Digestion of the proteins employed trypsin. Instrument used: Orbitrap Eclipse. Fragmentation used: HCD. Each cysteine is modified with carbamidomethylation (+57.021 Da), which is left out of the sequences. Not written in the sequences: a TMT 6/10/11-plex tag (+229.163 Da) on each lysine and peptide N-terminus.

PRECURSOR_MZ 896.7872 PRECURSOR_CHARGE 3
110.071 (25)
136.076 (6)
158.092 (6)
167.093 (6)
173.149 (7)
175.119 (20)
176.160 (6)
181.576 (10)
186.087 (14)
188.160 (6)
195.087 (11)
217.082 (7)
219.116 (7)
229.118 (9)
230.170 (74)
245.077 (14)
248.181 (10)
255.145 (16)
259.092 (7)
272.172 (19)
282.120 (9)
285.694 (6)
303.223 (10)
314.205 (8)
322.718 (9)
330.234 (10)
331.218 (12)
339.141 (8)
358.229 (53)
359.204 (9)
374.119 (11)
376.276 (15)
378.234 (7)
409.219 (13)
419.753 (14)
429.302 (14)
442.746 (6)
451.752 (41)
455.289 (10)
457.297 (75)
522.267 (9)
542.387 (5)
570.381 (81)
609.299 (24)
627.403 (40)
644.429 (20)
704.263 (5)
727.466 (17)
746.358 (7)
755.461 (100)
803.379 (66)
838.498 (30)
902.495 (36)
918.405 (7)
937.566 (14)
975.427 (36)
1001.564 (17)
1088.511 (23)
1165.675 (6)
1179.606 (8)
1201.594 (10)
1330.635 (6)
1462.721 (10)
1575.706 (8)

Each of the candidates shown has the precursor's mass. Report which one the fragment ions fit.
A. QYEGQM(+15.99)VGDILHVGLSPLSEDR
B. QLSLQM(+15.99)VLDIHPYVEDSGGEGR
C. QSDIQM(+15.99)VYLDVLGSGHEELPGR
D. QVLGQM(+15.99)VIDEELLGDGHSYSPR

D.

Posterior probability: 99%
Peaks accounted for:
H immonium	110.07
Y immonium	136.08
y1-NH3	158.09
int. GH-CO	167.09
y1	175.12
int. GQ	186.09
int. GH	195.09
int. DE-CO	217.08
int. ID	229.12
intact tag	230.17
int. DE	245.08
y2-NH3	255.15
int. EE	259.09
y2	272.17
int. GHS	282.12
a1	330.23
b1	358.23
y3	359.20
int. DEE	374.12
a2	429.30
b2	457.30
y4	522.27
a3	542.39
b3	570.38
y5	609.30
b4	627.40
a5	727.47
y6	746.36
b5	755.46
y7	803.38
b6-CH4SO	838.50
b6	902.50
y8	918.41
b7-CH4SO	937.57
y9	975.43
b7	1001.56
y10	1088.51
b9-CH4SO	1165.68
y11	1201.59
y12	1330.64